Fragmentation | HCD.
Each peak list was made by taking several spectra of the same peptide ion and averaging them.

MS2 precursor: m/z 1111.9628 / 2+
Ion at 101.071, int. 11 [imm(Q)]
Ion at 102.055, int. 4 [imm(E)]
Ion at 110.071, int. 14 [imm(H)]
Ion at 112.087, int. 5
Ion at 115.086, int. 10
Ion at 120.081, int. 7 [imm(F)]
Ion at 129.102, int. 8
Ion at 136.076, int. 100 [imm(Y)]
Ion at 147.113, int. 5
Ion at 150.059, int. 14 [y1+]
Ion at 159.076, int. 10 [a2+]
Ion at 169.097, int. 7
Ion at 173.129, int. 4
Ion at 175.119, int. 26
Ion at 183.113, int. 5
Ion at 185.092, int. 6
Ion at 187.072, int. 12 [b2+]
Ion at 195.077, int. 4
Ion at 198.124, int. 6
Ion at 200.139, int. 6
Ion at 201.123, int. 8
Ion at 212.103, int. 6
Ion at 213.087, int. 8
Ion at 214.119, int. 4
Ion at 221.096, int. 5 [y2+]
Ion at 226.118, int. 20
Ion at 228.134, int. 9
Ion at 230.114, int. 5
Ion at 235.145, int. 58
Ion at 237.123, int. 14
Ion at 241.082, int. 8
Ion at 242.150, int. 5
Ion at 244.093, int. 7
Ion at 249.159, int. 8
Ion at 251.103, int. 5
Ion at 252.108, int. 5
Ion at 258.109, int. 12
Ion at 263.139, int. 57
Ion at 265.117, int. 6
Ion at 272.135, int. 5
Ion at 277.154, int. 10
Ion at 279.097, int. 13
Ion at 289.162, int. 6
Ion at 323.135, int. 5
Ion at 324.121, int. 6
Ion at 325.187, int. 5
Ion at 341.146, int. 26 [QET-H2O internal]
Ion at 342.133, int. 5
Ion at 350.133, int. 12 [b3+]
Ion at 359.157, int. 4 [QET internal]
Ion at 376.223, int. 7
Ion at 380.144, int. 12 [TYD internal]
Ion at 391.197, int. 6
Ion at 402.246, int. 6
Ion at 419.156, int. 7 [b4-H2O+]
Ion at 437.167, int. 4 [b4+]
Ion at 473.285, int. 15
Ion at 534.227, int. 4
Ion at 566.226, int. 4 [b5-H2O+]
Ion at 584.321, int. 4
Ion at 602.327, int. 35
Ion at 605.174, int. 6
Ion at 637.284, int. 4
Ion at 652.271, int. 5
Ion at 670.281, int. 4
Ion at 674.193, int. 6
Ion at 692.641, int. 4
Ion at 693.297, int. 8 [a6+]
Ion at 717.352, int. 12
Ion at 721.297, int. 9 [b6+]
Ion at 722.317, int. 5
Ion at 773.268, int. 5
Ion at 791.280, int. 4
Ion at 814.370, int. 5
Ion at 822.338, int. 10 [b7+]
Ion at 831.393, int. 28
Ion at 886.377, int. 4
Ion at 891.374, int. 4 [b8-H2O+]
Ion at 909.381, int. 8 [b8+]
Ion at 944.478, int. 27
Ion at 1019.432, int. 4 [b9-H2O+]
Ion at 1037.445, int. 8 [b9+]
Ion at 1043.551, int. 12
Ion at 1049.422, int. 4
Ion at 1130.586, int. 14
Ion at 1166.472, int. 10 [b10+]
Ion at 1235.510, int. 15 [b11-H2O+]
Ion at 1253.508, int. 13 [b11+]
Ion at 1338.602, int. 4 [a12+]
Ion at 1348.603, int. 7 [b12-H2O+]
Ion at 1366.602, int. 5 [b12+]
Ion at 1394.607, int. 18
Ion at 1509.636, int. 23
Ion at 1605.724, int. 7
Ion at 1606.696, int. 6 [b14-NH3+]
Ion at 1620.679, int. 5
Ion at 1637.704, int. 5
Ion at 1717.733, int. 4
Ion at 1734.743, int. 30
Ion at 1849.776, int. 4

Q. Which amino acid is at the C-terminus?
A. Methionine, symbol M.

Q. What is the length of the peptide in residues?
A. 19 residues in total.

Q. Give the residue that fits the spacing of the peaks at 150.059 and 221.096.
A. The gap equals 71.037 and corresponds to alanine (A), which has a residue mass of 71.037.

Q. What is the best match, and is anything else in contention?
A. DAYSFHTSQESLQETYDAM (99%)

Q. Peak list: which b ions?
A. b2, b3, b4, b6, b7, b8, b9, b10, b11 and b12.

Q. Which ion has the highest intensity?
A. The peak at m/z 136.076 is assigned to imm(Y), which represents the immonium ion of tyrosine.

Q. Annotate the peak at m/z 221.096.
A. The identity of the m/z 221.096 peak is y2+: the last 2 residues (AM), charge 1+.